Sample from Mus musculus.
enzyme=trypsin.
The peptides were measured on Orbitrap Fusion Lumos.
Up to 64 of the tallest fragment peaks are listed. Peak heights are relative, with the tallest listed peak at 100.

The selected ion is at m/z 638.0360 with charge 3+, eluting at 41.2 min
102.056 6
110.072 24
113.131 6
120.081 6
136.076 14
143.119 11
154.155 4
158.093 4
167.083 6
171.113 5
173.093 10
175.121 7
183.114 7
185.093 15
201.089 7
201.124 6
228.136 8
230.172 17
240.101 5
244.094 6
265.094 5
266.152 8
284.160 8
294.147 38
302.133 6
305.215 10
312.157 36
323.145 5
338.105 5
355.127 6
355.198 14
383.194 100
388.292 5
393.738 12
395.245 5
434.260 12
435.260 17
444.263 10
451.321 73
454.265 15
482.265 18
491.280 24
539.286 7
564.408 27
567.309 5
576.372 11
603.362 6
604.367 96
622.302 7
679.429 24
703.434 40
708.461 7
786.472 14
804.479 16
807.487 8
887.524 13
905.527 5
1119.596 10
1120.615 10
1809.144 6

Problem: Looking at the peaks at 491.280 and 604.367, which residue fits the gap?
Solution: The interval measures 113.087 and matches leucine or isoleucine (L/I), residue mass 113.084.

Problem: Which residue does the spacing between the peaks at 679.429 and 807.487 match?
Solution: The difference is 128.058, which corresponds to glutamine (Q), residue mass 128.059.

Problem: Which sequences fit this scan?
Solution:
1. (tmtpro)-EGIVTTAEQDIK(tmtpro) 0.99

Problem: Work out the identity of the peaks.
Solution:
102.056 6 Imm-E
110.072 24 ?
113.131 6 ?
120.081 6 ?
136.076 14 ?
143.119 11 internal GI-CO
154.155 4 ?
158.093 4 ?
167.083 6 ?
171.113 5 internal GI
173.093 10 internal TA
175.121 7 ?
183.114 7 internal VT-H2O
185.093 15 ?
201.089 7 internal AE
201.124 6 internal VT
228.136 8 ?
230.172 17 ?
240.101 5 ?
244.094 6 internal QD
265.094 5 ?
266.152 8 ?
284.160 8 ?
294.147 38 ?
302.133 6 internal TAE
305.215 10 whole tag
312.157 36 ?
323.145 5 ?
338.105 5 ?
355.127 6 ?
355.198 14 ?
383.194 100 ?
388.292 5 ?
393.738 12 ?
395.245 5 y4-H2O++
434.260 12 b1
435.260 17 ?
444.263 10 ?
451.321 73 y1
454.265 15 ?
482.265 18 ?
491.280 24 b2
539.286 7 ?
564.408 27 y2
567.309 5 ?
576.372 11 a3
603.362 6 ?
604.367 96 b3
622.302 7 ?
679.429 24 y3
703.434 40 b4
708.461 7 ?
786.472 14 b5-H2O
804.479 16 b5
807.487 8 y4
887.524 13 b6-H2O
905.527 5 b6
1119.596 10 ?
1120.615 10 ?
1809.144 6 ?